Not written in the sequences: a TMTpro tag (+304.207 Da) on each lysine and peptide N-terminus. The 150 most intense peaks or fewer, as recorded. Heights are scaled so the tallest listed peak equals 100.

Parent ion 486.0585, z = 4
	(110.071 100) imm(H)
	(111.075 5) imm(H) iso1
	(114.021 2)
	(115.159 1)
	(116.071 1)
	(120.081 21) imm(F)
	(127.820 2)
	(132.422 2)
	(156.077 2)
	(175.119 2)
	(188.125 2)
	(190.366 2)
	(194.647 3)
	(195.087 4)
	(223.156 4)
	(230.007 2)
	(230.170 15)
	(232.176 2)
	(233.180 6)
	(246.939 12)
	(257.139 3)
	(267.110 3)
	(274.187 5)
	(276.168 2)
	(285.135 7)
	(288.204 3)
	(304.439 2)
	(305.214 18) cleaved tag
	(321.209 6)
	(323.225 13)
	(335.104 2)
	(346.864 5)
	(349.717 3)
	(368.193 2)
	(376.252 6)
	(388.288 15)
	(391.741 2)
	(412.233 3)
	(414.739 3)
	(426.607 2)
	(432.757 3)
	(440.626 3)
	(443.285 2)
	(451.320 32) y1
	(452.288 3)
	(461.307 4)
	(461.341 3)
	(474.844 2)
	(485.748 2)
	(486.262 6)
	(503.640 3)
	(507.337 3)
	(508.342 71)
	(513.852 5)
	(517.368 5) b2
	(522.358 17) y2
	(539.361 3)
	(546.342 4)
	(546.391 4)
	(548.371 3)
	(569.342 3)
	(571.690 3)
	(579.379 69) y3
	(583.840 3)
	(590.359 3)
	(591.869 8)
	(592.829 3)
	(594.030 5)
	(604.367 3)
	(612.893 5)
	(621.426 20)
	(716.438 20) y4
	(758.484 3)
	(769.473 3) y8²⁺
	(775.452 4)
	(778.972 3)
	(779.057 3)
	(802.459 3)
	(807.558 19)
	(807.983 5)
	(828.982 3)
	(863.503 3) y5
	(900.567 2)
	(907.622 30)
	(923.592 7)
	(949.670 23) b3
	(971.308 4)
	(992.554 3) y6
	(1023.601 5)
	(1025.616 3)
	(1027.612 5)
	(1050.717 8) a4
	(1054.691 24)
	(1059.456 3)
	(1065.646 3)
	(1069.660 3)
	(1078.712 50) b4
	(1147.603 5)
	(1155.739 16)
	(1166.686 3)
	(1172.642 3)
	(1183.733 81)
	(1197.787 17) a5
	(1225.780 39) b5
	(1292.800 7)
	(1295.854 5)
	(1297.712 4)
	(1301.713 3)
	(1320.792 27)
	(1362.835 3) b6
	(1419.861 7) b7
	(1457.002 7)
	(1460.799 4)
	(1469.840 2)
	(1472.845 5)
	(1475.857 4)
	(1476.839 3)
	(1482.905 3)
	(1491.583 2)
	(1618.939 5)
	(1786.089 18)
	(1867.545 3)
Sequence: VLKEFHGAK 99%
Intensity explained: 40% | Bond coverage: 8 of 8 | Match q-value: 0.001 | Protein match: Glutamine amidotransferase-like class 1 domain-containing protein 3, mitochondrial (Gatd3, Q9D172) | Protein's organism: Mus musculus | Neutral mass: 1940.205 Da | Residues whose order the peaks leave open: none

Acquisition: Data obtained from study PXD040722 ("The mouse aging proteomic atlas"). Organism(s): Mus musculus. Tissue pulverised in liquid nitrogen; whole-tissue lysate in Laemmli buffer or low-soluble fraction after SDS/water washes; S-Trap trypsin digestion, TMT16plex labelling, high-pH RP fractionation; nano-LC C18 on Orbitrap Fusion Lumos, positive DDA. Recorded for this sample: strain: C57BL/6J; genotype: wild type; mixed in run: ages 6, 15, 24 and 30 months. Protease: trypsin. Spectra from Orbitrap Fusion Lumos.